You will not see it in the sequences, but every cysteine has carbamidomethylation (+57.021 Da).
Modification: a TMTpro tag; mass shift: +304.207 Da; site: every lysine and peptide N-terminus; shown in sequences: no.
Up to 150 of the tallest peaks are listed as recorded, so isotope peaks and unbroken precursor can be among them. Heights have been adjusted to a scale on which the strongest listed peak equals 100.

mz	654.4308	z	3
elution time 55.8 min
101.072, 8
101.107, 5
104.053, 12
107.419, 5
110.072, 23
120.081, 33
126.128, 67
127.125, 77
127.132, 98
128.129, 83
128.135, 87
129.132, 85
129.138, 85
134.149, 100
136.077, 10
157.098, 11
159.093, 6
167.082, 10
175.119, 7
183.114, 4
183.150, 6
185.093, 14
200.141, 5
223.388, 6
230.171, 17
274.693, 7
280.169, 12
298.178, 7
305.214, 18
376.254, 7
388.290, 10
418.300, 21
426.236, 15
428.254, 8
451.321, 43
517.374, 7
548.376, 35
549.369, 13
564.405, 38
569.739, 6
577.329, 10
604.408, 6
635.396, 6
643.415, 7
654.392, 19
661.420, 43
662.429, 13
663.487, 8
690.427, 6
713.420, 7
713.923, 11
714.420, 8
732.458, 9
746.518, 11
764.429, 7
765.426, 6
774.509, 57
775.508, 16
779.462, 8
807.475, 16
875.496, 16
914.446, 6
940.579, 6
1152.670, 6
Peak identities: {"101.072": "Imm-Q", "126.128": "reporter", "127.125": "reporter", "127.132": "reporter", "128.129": "reporter", "128.135": "reporter", "129.132": "reporter", "129.138": "reporter", "134.149": "reporter", "280.169": "internal IPS-H2O", "298.178": "internal IPS", "305.214": "cleaved tag", "418.300": "b1", "426.236": "internal PSLQ", "428.254": "internal SLQV", "451.321": "y1", "517.374": "b2", "564.405": "y2", "604.408": "b3", "643.415": "b4-H2O", "661.420": "b4", "662.429": "b4+i", "663.487": "y3", "746.518": "a5", "774.509": "b5", "775.508": "b5+i", "940.579": "b7-H2O"}
Likeliest peptide: LVSGIPSLQVVLK (0.99)
Explained intensity: 72%

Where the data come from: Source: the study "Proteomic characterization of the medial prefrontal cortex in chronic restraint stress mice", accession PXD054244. Sample source (organism): Mus musculus. Proteins were cut into peptides with trypsin. Analysis was carried out on Orbitrap Fusion Lumos.